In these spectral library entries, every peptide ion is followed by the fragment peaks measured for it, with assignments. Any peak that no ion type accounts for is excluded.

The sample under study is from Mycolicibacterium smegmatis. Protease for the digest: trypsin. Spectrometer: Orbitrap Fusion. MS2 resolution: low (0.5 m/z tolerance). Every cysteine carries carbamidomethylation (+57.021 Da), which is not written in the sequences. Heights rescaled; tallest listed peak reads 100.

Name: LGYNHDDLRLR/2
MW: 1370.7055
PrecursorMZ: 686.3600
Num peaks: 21
136.15 54 imm. Y
143.10 13 a2
157.01 14 y1-H2O
175.10 100 y1
271.22 16 y2-NH3
288.26 15 y2
426.24 16 y3-H2O
431.11 17 b4-NH3
462.74 56 y7++
520.00 38 y8++
540.42 31 y4-NH3
557.41 93 y4
601.64 21 y9++
630.10 36 y10++
672.44 48 y5
677.25 46 prec-H2O++
770.47 33 y6-NH3
787.60 11 y6
798.32 23 b7-NH3
815.28 44 b7
1084.65 16 b9
ID confidence: very strong

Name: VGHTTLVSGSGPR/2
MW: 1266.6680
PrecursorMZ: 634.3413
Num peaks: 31
129.17 2 a2
175.12 5 y1
276.15 15 b3-H2O
294.15 48 b3
312.27 9 y3-NH3
329.17 3 y3
367.26 4 a4
377.22 5 b4-H2O
395.23 15 b4
399.28 4 y4-NH3
473.30 8 y5
478.25 13 b5-H2O
496.23 6 b5
538.47 11 b12-H2O++
547.47 100 b12++ or y11-H2O++
556.39 27 y11++
560.32 42 y6
575.86 23 y12-H2O++
625.52 54 prec-H2O++
659.40 44 y7
660.39 7 y7 iso1
690.36 3 b7-H2O
708.39 3 b7
772.49 44 y8
773.45 8 y8 iso1
855.52 6 y9-H2O
873.55 87 y9
874.55 23 y9 iso1
956.59 14 y10-H2O
974.56 91 y10
975.56 26 y10 iso1
ID confidence: very strong

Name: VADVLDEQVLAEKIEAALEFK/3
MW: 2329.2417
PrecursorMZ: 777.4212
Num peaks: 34
129.10 24 y1-H2O
143.11 54 a2
147.12 11 y1
171.09 39 b2
258.12 12 a3
286.15 100 b3
294.19 41 y2
357.23 24 a4
385.21 17 b4
405.23 9 y3-H2O
423.26 9 y3
536.31 12 y4
585.32 12 a6
607.37 12 y5
678.39 9 y6
681.56 11 y12++
795.22 6 y14++
807.46 13 y7
808.47 7 y7 iso1
850.64 7 y15-H2O++
859.84 9 y15++
917.32 28 y16++
920.58 12 y8
973.83 32 y17++
1023.41 7 y18++
1048.70 9 y9
1080.80 15 y19++
1116.37 8 y20++
1177.68 15 y10
1178.64 6 y10 iso1
1248.73 23 y11
1249.69 12 y11 iso1
1361.81 17 y12
1362.81 17 y12 iso1
ID confidence: very strong